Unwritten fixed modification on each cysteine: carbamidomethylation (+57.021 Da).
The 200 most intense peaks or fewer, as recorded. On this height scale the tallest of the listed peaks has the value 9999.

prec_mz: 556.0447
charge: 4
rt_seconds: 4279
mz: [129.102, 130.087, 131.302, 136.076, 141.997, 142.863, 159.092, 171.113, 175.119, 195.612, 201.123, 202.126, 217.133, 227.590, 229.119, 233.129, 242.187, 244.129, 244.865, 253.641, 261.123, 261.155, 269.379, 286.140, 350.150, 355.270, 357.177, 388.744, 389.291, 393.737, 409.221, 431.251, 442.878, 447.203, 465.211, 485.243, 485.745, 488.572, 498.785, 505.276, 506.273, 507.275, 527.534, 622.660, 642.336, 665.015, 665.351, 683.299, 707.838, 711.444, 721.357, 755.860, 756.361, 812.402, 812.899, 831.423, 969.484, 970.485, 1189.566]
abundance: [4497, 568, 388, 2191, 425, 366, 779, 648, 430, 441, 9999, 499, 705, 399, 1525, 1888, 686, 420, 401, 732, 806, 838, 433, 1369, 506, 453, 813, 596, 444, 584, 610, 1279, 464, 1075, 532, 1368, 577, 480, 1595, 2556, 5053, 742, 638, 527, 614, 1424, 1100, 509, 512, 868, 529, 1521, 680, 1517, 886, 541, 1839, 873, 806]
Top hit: DLGALKLPSHGYPTEHPFNK [strong, 90%]
Modified residues: none
Formula: C102H153N27O29
Calculated monoisotopic mass: 2220.1328 Da
Mass error: +7.6 ppm
Explained intensity: 67%
Bond coverage: 11 of 19
Measured neutral mass: 2220.150 Da
Residues the ladder does not order: D1-L2, L5-K6, P8-S9, G11-Y12, P13-E15, P17-F18, N19-K20
Annotated peaks: 129.102 y1-H2O, 130.087 y1-NH3, 136.076 imm Y, 171.113 internal LG, 201.123 a2, 202.126 a2 isotope, 229.119 b2, 233.129 internal YP-CO, 242.187 internal LK, 244.129 y2-NH3, 261.123 internal YP, 261.155 y2, 286.140 b3, 355.270 internal LKL, 357.177 b4, 442.878 y11(3+), 465.211 internal PTEH, 485.243 y8(2+), 485.745 y8(2+) isotope, 505.276 y4, 642.336 y5, 665.015 y18(3+), 665.351 y18(3+) isotope, 711.444 b7, 755.860 y13(2+), 756.361 y13(2+) isotope, 812.402 y14(2+), 812.899 y14(2+) isotope, 969.484 y8, 970.485 y8 isotope, 1189.566 y10

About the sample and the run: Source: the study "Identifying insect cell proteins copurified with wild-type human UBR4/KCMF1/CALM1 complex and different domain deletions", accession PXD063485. Sample origin: Trichoplusia ni. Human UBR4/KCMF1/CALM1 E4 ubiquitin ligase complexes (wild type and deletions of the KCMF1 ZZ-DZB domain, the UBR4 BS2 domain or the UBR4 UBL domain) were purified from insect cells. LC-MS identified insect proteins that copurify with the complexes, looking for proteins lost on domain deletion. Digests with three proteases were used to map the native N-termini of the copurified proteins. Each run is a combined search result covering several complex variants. Recorded for this sample: strain: High Five cells; material: purified recombinant human UBR4/KCMF1/CALM1 complex with copurified insect proteins; extract: HisTrap affinity and size-exclusion purification. Proteins were subjected to digestion with Asp-N. Fragmentation: HCD; instrument: Orbitrap Exploris 480.